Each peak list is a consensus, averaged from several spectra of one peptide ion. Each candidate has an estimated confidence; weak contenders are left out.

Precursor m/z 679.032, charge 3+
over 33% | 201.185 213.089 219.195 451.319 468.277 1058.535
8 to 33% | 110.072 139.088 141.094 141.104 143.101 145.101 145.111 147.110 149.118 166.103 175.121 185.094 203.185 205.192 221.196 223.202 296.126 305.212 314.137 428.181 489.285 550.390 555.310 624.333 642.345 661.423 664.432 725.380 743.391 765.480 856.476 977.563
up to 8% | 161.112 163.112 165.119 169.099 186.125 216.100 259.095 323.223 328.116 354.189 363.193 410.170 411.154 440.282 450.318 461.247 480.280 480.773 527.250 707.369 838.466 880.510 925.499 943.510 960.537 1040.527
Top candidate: (+304.21)-YSSTISDPDTNVK(+304.21), 0.99
Mods: an iTRAQ 8-plex tag on the N-terminus and an iTRAQ 8-plex tag on K13
Monoisotopic mass: 2034.0731 Da
Matched intensity: 58%
Cleavages seen: 12 of 12
From protein: 2-oxoglutarate dehydrogenase E1 component (sucA, P0AFG3)
Residues: 76-88
Order not shown by the fragments: none
Fragment ions:
185.094,internal-DP-CO
213.089,internal-DP
216.100,internal-TN
296.126,internal-PDT-H2O
305.212,cleaved tag
314.137,internal-PDT
328.116,internal-DPD
428.181,internal-PDTN
440.282,a1
451.319,y1
468.277,b1
480.280,y6-H2O^2
480.773,y6-NH3^2
489.285,y6^2
527.250,internal-PDTNV
550.390,y2
555.310,b2
624.333,b3-H2O
642.345,b3
664.432,y3
725.380,b4-H2O
743.391,b4
765.480,y4
838.466,b5-H2O
856.476,b5
880.510,y5
925.499,b6-H2O
943.510,b6
960.537,y6-NH3
977.563,y6
1040.527,b7-H2O
1058.535,b7

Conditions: Species: Escherichia coli. Note that fragmentation was by HCD.